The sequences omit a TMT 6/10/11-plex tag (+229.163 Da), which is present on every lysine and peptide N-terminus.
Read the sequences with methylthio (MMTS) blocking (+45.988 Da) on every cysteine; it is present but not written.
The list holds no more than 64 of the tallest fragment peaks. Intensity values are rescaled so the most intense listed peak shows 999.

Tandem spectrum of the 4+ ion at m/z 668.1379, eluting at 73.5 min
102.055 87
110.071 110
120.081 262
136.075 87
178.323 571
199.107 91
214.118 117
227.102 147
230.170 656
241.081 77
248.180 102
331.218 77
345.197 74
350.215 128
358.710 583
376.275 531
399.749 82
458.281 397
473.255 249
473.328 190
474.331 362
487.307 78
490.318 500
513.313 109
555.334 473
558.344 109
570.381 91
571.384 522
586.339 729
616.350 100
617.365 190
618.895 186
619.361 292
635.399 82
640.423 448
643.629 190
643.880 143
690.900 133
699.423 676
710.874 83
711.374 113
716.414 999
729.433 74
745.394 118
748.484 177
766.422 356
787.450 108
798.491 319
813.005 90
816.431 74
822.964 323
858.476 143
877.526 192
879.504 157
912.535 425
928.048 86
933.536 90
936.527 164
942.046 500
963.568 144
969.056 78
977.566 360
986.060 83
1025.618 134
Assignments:
y1 +K 376.275
y2 +N 490.318
y3 +Q(deam) 619.361
y4 +P 716.414
y4^2 358.710
y5 +A 787.450
y12^2 936.527
y13^2 +V 986.060
b1 +D 345.197
b2 +Q 473.255
b3 +L 586.339
b4 +I 699.423
b5 +V 798.491
b12^2 942.046
b13^2 +A 977.566
b12-17^2 933.536
b13-17^2 969.056
a3 558.344
int. PQ(deam)-28 199.107
int. PQ(deam) 227.102
int. KE 487.307
int. KEE 616.350
int. LKEE 729.433
imm E 102.055
tag ion 230.170
Likeliest peptide: DQLIVDLLKEEQAPQ(deam)NK (95%)
Modifications: deamidation on Q15
Molecular formula: C110[13C]12H204N25[15N]3O37
Calculated mass: 2668.5256 Da
Precursor error: -1.2 ppm
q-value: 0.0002
Order not shown by the fragments: D6-Q12

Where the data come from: The sample is from Mus musculus. Sample conditions: strain: C57BL/6J; material: quadriceps muscle; extract: TiO2 phosphopeptide enrichment (acetyl-lysine flow-through); sex: female; mixed groups: young, aged, aged + Corylin, pooled reference. The digesting enzyme was trypsin. The spectra were recorded on Orbitrap Fusion Lumos.